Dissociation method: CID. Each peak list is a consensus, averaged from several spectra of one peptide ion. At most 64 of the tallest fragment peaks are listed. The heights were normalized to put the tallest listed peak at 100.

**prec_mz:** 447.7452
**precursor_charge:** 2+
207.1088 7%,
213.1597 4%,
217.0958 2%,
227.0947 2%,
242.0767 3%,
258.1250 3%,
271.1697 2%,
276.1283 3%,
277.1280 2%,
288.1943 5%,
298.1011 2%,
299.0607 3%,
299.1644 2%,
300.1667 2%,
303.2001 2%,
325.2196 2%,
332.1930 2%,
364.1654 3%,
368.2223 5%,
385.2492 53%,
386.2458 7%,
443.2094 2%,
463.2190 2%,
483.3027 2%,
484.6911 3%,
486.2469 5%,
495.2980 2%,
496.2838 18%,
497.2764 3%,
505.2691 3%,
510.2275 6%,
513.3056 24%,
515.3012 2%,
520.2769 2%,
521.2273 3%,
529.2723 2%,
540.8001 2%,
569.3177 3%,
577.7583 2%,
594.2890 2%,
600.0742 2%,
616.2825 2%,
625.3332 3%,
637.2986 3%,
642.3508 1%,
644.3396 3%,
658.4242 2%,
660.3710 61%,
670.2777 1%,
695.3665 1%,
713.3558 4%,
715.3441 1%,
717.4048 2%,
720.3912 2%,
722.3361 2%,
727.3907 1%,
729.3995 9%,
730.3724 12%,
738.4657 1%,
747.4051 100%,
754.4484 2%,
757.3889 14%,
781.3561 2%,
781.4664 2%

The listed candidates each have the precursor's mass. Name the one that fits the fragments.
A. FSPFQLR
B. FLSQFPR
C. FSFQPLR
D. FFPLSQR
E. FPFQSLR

C fits best. Matched b and y ions: 4 for A, 2 for B, 6 for C, 3 for D and 3 for E.

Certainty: firm
Marked peaks: 207.1088 [a2], 217.0958 [b2-H2O], 271.1697 [y2-NH3], 276.1283 [internal-FQ], 288.1943 [y2], 364.1654 [b3-H2O], 368.2223 [y3-NH3], 385.2492 [y3], 386.2458 [y3 isotope], 495.2980 [y4-H2O], 496.2838 [y4-NH3], 510.2275 [b4], 513.3056 [y4], 660.3710 [y5], 729.3995 [y6-H2O], 730.3724 [y6-NH3], 747.4051 [y6]